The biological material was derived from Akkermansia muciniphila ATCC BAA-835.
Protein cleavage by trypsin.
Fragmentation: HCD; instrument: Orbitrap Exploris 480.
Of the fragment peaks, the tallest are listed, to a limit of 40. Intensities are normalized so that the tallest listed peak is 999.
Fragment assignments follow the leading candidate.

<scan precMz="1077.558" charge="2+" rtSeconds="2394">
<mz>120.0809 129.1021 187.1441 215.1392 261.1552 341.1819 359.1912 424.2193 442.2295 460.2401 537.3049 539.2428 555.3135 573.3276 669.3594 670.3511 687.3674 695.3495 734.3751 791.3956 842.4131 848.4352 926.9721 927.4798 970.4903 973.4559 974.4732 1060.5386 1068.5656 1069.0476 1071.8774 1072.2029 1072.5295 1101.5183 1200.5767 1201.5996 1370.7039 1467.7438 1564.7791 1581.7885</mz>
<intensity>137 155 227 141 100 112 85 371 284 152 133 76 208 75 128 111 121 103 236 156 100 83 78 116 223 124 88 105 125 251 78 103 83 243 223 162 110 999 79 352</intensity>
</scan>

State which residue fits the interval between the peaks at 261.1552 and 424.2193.
gap=163.0641; residue=tyrosine (Y); residue mass=163.0633

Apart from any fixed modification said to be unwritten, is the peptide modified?
No, none.

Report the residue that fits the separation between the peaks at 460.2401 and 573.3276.
The step is 113.0875; leucine or isoleucine (L/I) has residue mass 113.0841 and matches it.

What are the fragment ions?
y3 +GGK at 261.1552, y4 +Y at 424.2193, y5 +D at 539.2428, y6 +R at 695.3495, y7 +F at 842.4131, y8 +M at 973.4559, y9 +Q at 1101.5183, y10 +V at 1200.5767, y12 +GL at 1370.7039, y13 +P at 1467.7438, y13^2 at 734.3751, y14 +N at 1581.7885, y14^2 at 791.3956, y17^2 +GTI at 926.9721, y18^2 +S at 970.4903, b2 +TL at 215.1392, b4 +SG at 359.1912, b5 +T at 460.2401, b6 +I at 573.3276, b7 +N at 687.3674, y1-H2O at 129.1021, b4-H2O at 341.1819, b5-H2O at 442.2295, b6-H2O at 555.3135, b7-H2O at 669.3594, a2 at 187.1441, precursor-NH3^2 at 1069.0476, immonium F at 120.0809, y17^2 M+1 at 927.4798

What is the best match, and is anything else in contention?
TLSGTINPGLVQMFRDYGGK
Confidence: 0.99

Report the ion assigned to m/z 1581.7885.
Peak m/z 1581.7885 -> y14: the last 14 residues (NPGLVQMFRDYGGK), charge 1+.

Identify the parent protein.
Acetylglutamate kinase (argB, B2URE3), residues 103 to 122.

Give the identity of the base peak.
Peak at m/z 1467.7438, assigned y13: the last 13 residues (PGLVQMFRDYGGK), charge 1+.

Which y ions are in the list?
y3, y4, y5, y6, y7, y8, y9, y10, y12, y13, y14, y17 and y18.